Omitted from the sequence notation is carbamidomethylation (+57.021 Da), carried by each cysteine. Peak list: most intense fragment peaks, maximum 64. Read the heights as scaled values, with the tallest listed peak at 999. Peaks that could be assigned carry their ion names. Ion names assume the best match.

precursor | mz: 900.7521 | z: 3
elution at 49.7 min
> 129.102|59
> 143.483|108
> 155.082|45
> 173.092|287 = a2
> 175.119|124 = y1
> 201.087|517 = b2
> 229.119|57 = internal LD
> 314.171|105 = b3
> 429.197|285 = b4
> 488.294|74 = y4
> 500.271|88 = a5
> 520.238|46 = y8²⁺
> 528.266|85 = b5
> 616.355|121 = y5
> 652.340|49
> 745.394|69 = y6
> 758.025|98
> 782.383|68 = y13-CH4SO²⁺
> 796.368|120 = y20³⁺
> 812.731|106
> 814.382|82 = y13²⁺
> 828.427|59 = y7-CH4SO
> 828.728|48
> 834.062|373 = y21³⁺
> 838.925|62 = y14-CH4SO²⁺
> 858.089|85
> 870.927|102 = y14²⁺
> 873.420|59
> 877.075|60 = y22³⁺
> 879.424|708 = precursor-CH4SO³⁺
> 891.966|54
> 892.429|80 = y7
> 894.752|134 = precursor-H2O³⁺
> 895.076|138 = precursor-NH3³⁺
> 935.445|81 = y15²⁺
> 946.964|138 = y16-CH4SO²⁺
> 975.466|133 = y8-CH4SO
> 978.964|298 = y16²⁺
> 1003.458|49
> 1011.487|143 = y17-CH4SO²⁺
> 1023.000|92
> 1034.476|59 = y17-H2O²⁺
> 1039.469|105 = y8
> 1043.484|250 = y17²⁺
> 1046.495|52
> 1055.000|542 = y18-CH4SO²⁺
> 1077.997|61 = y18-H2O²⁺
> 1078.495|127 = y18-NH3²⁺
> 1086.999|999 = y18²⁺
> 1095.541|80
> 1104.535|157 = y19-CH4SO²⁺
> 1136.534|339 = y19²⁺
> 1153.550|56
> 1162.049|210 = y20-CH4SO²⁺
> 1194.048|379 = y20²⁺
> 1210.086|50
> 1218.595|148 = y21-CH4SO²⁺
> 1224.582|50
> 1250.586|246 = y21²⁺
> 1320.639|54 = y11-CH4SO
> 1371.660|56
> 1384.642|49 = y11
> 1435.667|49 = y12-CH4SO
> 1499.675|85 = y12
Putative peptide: AELDVSESELKDMTIM[Oxidation]M[Oxidation]EQGQKR
Confidence: very high, 98%
Precursor mass error: -4.0 ppm | Share of listed intensity explained: 88% | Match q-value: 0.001 | Organism: Caenorhabditis elegans | Observed mass: 2699.234 Da | Stretches of unproven order: M13-I15, G20-K22

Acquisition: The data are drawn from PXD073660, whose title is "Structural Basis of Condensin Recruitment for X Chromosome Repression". The sample material stems from Caenorhabditis elegans. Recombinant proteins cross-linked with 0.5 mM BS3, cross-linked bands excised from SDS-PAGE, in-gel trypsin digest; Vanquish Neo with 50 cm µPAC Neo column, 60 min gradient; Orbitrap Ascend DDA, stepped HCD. Recorded for this sample: treatment: BS3 cross-linking; dose: 0.5 mM BS3; extract: in-gel trypsin digest of cross-linked bands. The protease here was trypsin. Instrument used: Orbitrap Ascend.